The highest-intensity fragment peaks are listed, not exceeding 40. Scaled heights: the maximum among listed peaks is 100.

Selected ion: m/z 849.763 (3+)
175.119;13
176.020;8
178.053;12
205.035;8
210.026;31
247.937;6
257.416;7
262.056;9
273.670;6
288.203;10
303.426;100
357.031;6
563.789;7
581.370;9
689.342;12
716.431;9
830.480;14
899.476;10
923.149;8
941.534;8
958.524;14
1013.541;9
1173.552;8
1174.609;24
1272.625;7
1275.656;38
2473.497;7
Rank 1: AVYAHFPINC[Carbamidomethyl]VTSEQNSVIEIR
Reliability: high, 90%
Mods: carbamidomethylation on C10
Theoretical neutral mass: 2546.2588 Da
Backbone bonds with an ion: 10 of 21
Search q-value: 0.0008
Protein: Large ribosomal subunit protein uL6 (Dvir\GJ13905, B4LV40)
Taxon: Drosophila virilis
Precursor neutral mass: 2546.267 Da
Order taken from the database: A1-F6, P7-I8, N9-C10, S13-E14, S17-E20
Peak assignments: 1275.66 y11, 1174.61 y10, 958.52 y8, 830.48 y7, 175.12 y1, 689.34 b6, 288.20 y2, 899.48 b8, 716.43 y6, 1173.55 b10, 1272.63 b11

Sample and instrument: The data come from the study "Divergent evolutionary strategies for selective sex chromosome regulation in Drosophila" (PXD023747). Organism(s): Drosophila virilis. The sample: treatment: FLAG pull-down of MSL2vir-FLAG; extract: anti-FLAG affinity purification, on-bead tryptic digest. The peptides result from digestion with trypsin. MS instrument: Q Exactive HF | fragmentation: HCD.